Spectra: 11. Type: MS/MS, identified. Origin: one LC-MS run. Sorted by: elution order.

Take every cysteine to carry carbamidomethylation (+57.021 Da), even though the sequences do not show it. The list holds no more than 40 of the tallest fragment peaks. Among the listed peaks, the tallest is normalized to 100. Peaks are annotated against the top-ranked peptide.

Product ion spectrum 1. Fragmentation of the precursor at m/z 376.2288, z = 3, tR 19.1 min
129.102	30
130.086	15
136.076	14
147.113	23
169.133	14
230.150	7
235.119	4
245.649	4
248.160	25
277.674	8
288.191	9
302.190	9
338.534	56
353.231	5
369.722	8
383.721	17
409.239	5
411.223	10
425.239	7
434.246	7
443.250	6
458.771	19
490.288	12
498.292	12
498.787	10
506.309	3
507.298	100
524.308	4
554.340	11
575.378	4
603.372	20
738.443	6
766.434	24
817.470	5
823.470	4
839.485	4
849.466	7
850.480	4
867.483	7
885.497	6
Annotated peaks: y1-H2O 129.102 | y1-NH3 130.086 | imm(Y) 136.076 | y1 147.113 | y2-H2O 230.150 | y2 248.160 | b5++ 302.190 | y8+++ 338.534 | int. PVR 353.231 | y6++ 409.239 | y3 411.223 | y7++ 458.771 | int. PVRH 490.288 | y8-H2O++ 498.292 | y8-NH3++ 498.787 | y8++ 507.298 | y4 524.308 | a5 575.378 | b5 603.372 | int. PVRHLY 766.434 | y6 817.470
Sequence: IPVRHLYTK (confidence 99%)
Mass error: -1.1 ppm
Matched intensity: 75%
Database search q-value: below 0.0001
Order not shown by the fragments: R4-H5

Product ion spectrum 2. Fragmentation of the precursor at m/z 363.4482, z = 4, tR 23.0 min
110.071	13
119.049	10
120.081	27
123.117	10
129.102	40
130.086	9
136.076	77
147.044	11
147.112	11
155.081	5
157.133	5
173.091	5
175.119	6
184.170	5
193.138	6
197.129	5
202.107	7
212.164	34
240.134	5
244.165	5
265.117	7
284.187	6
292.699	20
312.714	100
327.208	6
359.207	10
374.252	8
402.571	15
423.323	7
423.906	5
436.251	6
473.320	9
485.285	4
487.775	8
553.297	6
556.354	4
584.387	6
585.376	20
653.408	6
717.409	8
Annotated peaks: y1-H2O 129.102 | y1-NH3 130.086 | imm(Y) 136.076 | y1 147.112 | a2 265.117 | y6-CH4SO++ 327.208 | y6++ 359.207 | y3 374.252 | y4 473.320 | y8++ 487.775 | y5-CH4SO 556.354 | y6-CH4SO 653.408 | y6 717.409
Sequence: YEALKEPM(ox)VARK (confidence 90%)
Mass error: -0.9 ppm
Matched intensity: 36%
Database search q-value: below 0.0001
Order not shown by the fragments: Y1-L4, K5-E6, P7-M8, A10-R11

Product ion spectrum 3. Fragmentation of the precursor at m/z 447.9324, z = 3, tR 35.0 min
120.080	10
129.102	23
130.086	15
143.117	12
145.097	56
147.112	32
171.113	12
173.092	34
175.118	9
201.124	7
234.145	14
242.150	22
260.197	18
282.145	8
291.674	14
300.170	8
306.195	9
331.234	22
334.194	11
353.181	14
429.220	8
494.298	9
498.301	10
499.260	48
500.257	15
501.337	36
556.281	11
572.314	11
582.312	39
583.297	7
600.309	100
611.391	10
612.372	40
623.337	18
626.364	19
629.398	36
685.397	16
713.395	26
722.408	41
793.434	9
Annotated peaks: b2-NH3++ 120.080 | y1-H2O 129.102 | y1-NH3 130.086 | int. GI-CO 143.117 | y1 147.112 | int. GI 171.113 | int. LQ 242.150 | y2 260.197 | y3 331.234 | b5 499.260 | y5 501.337 | a6 572.314 | b6 600.309 | y6-NH3 612.372 | y6 629.398 | a7 685.397 | b7 713.395
Sequence: VRAGDTLQGIALK (confidence 99%)
Mass error: -1.7 ppm
Matched intensity: 56%
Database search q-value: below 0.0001
Order not shown by the fragments: V1-D5, G9-I10

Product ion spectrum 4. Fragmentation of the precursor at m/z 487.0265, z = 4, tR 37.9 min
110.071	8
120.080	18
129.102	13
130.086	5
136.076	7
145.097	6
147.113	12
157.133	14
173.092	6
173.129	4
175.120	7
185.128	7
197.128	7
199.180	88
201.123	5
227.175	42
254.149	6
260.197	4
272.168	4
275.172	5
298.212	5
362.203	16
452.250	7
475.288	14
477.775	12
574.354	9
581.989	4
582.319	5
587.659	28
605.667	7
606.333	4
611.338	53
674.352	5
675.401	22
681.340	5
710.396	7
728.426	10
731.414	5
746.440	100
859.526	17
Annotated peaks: imm(H) 110.071 | a2 157.133 | y1 175.120 | b2 185.128 | y2 272.168 | y15+++ 587.659 | y16+++ 611.338
Sequence: IAWRLEAASLAHRPTPR (confidence 90%)
Mass error: -1.9 ppm
Matched intensity: 20%
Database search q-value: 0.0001
Order not shown by the fragments: W3-T15
Looks chimeric with: LLATVLSQK, charge 2, m/z 486.81; its peaks: y1 147.113 | b2 227.175 | y2 275.172 | b3 298.212 | y3 362.203 | y4 475.288 | y5 574.354 | y6 675.401 | y7 746.440 | y8 859.526

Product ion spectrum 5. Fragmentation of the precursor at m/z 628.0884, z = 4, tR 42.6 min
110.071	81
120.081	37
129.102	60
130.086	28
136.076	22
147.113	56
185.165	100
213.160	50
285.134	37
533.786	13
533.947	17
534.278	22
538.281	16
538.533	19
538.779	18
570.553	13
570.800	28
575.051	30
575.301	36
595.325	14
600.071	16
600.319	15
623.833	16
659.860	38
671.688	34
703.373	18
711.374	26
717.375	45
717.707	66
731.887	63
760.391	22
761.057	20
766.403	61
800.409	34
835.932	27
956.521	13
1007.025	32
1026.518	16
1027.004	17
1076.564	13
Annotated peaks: imm(H) 110.071 | imm(F) 120.081 | y1-H2O 129.102 | y1-NH3 130.086 | y1 147.113 | a2 185.165 | b2 213.160 | int. FH 285.134 | y15+++ 533.947 | y15+++ iso1 534.278 | y20++++ 538.281 | y20++++ iso1 538.533 | y20++++ iso2 538.779 | y21++++ 575.051 | y21++++ iso1 575.301 | y17+++ 595.325 | precursor-NH3++++ 623.833 | y12++ 659.860 | y19+++ 671.688 | y13++ 703.373 | b20+++ 717.375 | b20+++ iso1 717.707 | y14++ 731.887 | y21+++ 766.403 | y15++ 800.409 | y16++ 835.932 | y19++ 1007.025
Sequence: LVFHTQLAHGSPTGRIEGFTNVK (confidence 99%)
Mass error: +0.3 ppm
Matched intensity: 82%
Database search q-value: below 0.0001
Order not shown by the fragments: L1-V2, T5-Q6, P12-T20, N21-V22

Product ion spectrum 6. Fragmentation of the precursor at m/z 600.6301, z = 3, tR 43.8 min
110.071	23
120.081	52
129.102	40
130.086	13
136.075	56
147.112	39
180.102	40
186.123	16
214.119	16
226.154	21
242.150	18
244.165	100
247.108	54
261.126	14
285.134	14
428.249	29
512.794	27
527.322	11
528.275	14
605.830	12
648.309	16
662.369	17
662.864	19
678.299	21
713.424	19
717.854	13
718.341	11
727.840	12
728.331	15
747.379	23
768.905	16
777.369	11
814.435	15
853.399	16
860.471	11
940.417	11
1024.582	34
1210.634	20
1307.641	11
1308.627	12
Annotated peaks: imm(F) 120.081 | y1-H2O 129.102 | y1-NH3 130.086 | imm(Y) 136.075 | y1 147.112 | b5 648.309 | b12-H2O++ 717.854 | b12-NH3++ 718.341 | b6 747.379 | b7 860.471 | y8 940.417
Sequence: RNFTEVLSPNMYNSK (confidence 90%)
Mass error: +0.7 ppm
Matched intensity: 31%
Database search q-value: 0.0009
Order not shown by the fragments: R1-E5, S8-S14

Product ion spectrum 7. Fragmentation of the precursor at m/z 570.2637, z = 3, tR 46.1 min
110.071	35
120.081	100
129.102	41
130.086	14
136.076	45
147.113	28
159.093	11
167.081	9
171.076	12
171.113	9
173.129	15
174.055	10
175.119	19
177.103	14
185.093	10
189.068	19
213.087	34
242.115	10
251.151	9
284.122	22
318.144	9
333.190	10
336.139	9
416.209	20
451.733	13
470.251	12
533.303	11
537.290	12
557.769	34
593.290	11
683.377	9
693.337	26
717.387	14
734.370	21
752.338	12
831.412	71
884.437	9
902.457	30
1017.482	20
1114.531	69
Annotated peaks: imm(H) 110.071 | imm(F) 120.081 | y1-H2O 129.102 | y1-NH3 130.086 | imm(Y) 136.076 | y1 147.113 | imm(W) 159.093 | int. PD-CO 185.093 | b2 189.068 | int. PD 213.087 | int. APD 284.122 | y2 333.190 | b3 336.139 | y6++ 416.209 | y7++ 451.733 | y3 470.251 | y9++ 557.769 | y10++ 593.290 | y5 734.370 | y13-NH3++ 752.338 | y6 831.412 | y7-H2O 884.437 | y7 902.457 | y8 1017.482 | y9 1114.531
Sequence: MGFSTAPDAPYTHWK (confidence 99%)
Mass error: -1.3 ppm
Matched intensity: 79%
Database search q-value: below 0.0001
Order not shown by the fragments: M1-G2, S4-T5, Y11-T12

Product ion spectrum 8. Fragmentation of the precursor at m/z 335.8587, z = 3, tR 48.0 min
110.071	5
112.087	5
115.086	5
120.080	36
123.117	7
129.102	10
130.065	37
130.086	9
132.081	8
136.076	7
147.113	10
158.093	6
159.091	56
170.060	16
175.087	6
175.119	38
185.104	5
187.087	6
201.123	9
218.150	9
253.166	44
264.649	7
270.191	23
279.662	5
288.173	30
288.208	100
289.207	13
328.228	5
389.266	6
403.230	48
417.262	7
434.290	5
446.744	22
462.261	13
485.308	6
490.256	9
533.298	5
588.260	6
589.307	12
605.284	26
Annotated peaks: imm(R-NH3) 112.087 | imm(F) 120.080 | y1-NH3 158.093 | imm(W) 159.091 | y1 175.119 | b2-NH3 253.166 | b2 270.191 | y2 288.208 | a3 389.266 | y3 403.230 | b3 417.262 | y6++ 446.744 | int. RFW 490.256 | y4 589.307 | int. RFWD 605.284
Sequence: IRFWDIR (confidence 99%)
Mass error: -1.3 ppm
Matched intensity: 64%
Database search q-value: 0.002
Order not shown by the fragments: none

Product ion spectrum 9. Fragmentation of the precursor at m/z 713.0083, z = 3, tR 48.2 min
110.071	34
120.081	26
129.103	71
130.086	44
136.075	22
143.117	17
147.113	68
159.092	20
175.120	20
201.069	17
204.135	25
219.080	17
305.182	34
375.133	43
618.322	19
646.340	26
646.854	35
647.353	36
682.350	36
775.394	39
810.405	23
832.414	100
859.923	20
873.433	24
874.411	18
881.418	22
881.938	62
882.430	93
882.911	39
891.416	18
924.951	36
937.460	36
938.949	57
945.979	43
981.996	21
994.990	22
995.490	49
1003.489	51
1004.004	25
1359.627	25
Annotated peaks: imm(F) 120.081 | y1-H2O 129.103 | y1-NH3 130.086 | y1 147.113 | imm(W) 159.092 | y2 204.135 | a2 219.080 | y3 305.182 | b3 375.133 | y10++ 618.322 | y11++ 682.350 | y12++ 775.394 | y13++ 832.414 | y14-NH3++ 873.433 | y15-NH3++ 937.460 | y15++ 945.979 | y16++ 1003.489
Sequence: MDQVNWQQERFQEITGK (confidence 99%)
Mass error: -1.3 ppm
Matched intensity: 49%
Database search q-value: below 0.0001
Order not shown by the fragments: Q8-I14

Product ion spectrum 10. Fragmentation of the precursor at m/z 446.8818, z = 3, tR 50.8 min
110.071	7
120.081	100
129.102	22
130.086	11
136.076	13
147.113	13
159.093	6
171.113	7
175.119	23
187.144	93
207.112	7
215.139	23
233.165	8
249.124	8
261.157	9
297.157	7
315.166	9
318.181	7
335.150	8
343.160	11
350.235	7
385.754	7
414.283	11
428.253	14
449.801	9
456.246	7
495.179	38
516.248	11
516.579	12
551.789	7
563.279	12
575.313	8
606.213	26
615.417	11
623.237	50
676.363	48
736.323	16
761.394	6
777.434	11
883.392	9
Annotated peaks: imm(F) 120.081 | b2 171.113 | y1 175.119 | a4 315.166 | int. GLF 318.181 | y2 335.150 | b4 343.160 | a5 428.253 | b5 456.246 | y3 495.179 | y4-NH3 606.213 | y4 623.237 | y5 736.323 | y6 883.392
Sequence: LGDGLFLQCCR (confidence 99%)
Mass error: +1.2 ppm
Matched intensity: 46%
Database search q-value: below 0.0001
Order not shown by the fragments: L1-G2, D3-G4

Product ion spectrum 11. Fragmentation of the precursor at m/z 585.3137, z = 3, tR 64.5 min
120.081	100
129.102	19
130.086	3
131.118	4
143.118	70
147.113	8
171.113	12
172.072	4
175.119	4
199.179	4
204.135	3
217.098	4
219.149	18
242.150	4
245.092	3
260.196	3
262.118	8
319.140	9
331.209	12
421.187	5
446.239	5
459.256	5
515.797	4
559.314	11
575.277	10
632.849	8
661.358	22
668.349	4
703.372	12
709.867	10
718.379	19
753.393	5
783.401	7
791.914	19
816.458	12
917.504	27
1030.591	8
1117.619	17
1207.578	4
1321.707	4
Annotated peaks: imm(F) 120.081 | a2 143.118 | b2 171.113 | int. NG 172.072 | y1 175.119 | int. FN 262.118 | int. FNG 319.140 | y3 331.209 | y4 446.239 | y8++ 459.256 | y9++ 515.797 | y10++ 559.314 | y5 575.277 | y11++ 632.849 | y12++ 661.358 | y6 703.372 | y13-NH3++ 709.867 | y13++ 718.379 | y14-NH3++ 783.401 | y14++ 791.914 | y7 816.458 | y8 917.504 | y9 1030.591 | y10 1117.619 | y12 1321.707
Sequence: GIFNGFSITLKEDGVR with an M+1 precursor (confidence 90%)
Matched intensity: 82%
Order not shown by the fragments: G1-I2, G14-V15

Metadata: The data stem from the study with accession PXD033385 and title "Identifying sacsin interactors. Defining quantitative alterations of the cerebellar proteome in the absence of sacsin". Organisms in this study: Homo sapiens and Mus musculus. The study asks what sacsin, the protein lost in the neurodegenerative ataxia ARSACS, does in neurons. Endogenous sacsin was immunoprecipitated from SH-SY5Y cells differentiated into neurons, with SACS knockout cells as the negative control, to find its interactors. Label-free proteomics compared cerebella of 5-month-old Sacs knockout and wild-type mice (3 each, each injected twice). Mouse cerebellum lysed in 8 M urea, in-solution trypsin digestion, label-free nLC-ESI-MS/MS on Orbitrap Exploris 480; sacsin immunoprecipitation eluates from differentiated SH-SY5Y cells analysed on Q Exactive HF. The protease used was trypsin. Method used for fragmentation: HCD.